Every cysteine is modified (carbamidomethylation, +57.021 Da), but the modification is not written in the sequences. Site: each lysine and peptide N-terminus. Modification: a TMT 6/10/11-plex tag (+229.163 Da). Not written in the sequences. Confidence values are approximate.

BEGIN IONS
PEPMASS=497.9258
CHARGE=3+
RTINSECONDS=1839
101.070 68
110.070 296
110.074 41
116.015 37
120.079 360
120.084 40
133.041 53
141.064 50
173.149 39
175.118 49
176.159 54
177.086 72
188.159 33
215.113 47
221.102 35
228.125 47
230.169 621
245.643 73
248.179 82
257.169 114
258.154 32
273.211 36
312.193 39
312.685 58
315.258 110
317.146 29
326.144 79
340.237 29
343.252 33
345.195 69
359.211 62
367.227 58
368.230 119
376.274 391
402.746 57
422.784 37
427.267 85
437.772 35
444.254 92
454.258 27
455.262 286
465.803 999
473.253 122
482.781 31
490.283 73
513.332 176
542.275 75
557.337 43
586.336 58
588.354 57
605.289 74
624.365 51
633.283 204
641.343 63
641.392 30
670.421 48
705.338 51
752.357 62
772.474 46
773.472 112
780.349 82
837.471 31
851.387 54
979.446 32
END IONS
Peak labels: y1 +K 376.27 | y2 +H 513.33 | y2²⁺ 257.17 | y3 +Q 641.39 | b1 +D 345.20 | b2 +Q 473.25 | b3 +C 633.28 | b4 +F 780.35 | b5 +A 851.39 | b6 +Q 979.45 | y3-NH3 624.37 | y3-NH3²⁺ 312.69 | a3 605.29 | a4 752.36 | imm. Q 101.07 | imm. H 110.07 | imm. F 120.08 | imm. C(cam) 133.04 | cleaved tag 230.17
Sequence: DQCFAQHK
Est. probability: 90%
Precursor error: -10.0 ppm
Matched intensity: 45%
Cleavages seen: 7 of 7
From protein: HAUS augmin-like complex subunit 7 (Haus7, Q8BKT8)
Protein's organism: Mus musculus

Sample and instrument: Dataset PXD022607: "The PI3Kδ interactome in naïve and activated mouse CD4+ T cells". Organism(s): Mus musculus. Affinity purification of biotin-tagged PI3K p110δ from primary mouse CD4+ T cells, compared with control purifications from BirA-only mice, identifies the p110δ interactome. Purifications from unstimulated and TCR-stimulated cells were compared, and the interactome of naïve CD4+ T cells was compared with that of IL-2-expanded T cell blasts. Three independent experiments were TMT10plex-labelled and pooled. Recorded for this sample: material: CD4+ T cell blasts; extract: streptavidin affinity purification; mixed: p110δ-AviTag vs control pull-down, unstimulated vs TCR-stimulated. Enzymatic digestion was performed using trypsin. Spectra from Q Exactive Plus, fragmentation method HCD.